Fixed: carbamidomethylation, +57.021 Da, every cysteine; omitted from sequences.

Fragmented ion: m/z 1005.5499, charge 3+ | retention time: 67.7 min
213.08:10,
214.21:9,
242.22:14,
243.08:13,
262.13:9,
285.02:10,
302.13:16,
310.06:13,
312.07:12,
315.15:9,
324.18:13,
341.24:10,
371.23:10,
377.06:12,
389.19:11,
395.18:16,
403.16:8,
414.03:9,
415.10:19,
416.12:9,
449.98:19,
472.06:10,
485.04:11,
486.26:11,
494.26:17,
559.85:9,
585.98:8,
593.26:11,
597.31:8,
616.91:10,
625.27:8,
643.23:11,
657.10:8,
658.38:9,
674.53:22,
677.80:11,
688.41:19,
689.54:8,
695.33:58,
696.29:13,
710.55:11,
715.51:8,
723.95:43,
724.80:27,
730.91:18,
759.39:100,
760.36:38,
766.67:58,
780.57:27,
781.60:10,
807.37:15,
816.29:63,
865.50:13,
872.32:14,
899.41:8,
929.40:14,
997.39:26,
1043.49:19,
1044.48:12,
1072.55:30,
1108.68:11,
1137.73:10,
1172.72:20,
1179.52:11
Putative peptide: VPLIAVGSIHSADDALAVIENGIPLVAM[Oxidation]GR [90%]
PTMs: oxidation on M28
Formula: C133H224N36O41S
Explained intensity: 39%
Bond coverage: 13 of 29
From protein: Probable NADH-dependent flavin oxidoreductase YqiG (yqiG, P54524)
Neutral mass: 3013.628 Da
Order not fixed by the main ion series: V1-L3, I4-V6, G7-D14, P24-V26, A27-R30
Assigned peaks: 310.06 -> b3+; 449.98 -> y4+; 494.26 -> b5+ or b10++; 593.26 -> b6+; 688.41 -> b14++; 723.95 -> b15++; 759.39 -> y7+; 760.36 -> y7+ isotope; 780.57 -> b16++; 816.29 -> b17++; 865.50 -> b18++; 872.32 -> y8+; 929.40 -> y9+; 1043.49 -> y10+; 1044.48 -> y10+ isotope; 1172.72 -> y11+

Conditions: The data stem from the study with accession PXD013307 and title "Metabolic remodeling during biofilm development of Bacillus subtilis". Sampled organism(s): Bacillus subtilis subsp. subtilis NCIB 3610 = ATCC 6051 = DSM 10. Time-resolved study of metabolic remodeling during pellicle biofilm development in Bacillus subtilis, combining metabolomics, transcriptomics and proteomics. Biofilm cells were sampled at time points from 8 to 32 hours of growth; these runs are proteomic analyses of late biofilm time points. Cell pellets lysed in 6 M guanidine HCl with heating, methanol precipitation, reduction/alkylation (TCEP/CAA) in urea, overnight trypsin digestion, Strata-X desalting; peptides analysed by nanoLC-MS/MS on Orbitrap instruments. Recorded for this sample: strain: NCIB 3610; material: pellicle biofilm cells; time: 32 h. Digestion was done with trypsin. The fragments were produced by HCD. The fragment scans are low resolution (about ±0.5 m/z).